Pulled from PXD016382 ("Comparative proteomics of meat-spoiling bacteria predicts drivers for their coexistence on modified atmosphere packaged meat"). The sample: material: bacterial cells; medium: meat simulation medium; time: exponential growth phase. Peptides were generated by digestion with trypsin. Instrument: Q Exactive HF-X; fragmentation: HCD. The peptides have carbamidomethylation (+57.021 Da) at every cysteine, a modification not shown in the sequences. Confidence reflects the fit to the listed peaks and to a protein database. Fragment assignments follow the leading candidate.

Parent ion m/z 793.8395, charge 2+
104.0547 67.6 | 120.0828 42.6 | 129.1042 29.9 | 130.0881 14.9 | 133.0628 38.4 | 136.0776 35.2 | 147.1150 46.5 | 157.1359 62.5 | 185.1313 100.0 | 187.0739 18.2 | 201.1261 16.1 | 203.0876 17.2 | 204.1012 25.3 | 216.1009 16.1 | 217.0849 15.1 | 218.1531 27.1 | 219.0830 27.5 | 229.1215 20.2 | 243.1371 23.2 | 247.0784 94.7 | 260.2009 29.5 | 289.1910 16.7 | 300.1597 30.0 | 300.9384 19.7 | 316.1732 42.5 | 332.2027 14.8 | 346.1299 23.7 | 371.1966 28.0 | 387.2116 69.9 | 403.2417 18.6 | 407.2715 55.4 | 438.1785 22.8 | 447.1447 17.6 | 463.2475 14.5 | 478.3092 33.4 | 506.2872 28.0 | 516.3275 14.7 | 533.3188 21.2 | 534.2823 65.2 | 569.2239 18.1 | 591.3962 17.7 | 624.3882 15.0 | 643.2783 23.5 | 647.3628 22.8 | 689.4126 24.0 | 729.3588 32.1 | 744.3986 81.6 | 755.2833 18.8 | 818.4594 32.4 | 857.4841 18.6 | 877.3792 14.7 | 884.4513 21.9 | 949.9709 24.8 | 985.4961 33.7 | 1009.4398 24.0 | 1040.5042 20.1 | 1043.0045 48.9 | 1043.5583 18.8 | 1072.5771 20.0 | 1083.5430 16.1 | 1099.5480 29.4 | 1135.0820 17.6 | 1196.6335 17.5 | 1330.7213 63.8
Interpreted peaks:
y1: 133.0628
y2: 204.1012
y8: 1009.4398
b2: 247.0784
y2-17: 187.0739
b4-18: 447.1447
a2: 219.0830
immonium M: 104.0547
immonium Y: 136.0776
Proposed sequence: MDMSLTMCHLYAN 0.45
Precursor neutral mass: 1585.664 Da